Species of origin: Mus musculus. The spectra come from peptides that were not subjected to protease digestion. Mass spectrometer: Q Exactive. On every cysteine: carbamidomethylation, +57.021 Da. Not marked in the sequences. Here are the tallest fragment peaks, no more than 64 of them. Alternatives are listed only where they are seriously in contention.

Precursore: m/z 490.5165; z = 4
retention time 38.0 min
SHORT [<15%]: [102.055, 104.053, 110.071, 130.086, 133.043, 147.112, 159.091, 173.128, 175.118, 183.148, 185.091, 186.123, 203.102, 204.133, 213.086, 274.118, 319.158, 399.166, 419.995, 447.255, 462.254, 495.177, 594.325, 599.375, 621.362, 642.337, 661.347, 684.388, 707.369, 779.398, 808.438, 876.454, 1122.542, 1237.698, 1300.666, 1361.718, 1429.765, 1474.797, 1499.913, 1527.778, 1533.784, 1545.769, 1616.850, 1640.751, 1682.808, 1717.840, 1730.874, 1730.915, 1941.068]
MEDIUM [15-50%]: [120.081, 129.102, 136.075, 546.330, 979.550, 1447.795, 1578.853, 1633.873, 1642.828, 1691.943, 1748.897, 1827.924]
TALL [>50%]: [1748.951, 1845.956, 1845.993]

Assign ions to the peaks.
120.081 imm. F, 129.102 y1-18, 130.086 y1-17, 147.112 y1, 159.091 imm. W, 183.148 a2, 186.123 y2-18, 204.133 y2, 319.158 y3, 399.166 int(PDW), 447.255 y4, 594.325 y10^2, 661.347 y6, 707.369 b11^2, 808.438 y13-18^2, 1447.795 y12, 1616.850 y13-17, 1633.873 y13, 1748.897 y14, 1845.956 y15

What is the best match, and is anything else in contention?
IPDWFLNRQKDVKDGK
Probability correct: 99%
Alternative assignments: none

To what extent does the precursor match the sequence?
m/z calculated: 490.5166. Resulting error: -0.3 ppm.

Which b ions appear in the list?
b11.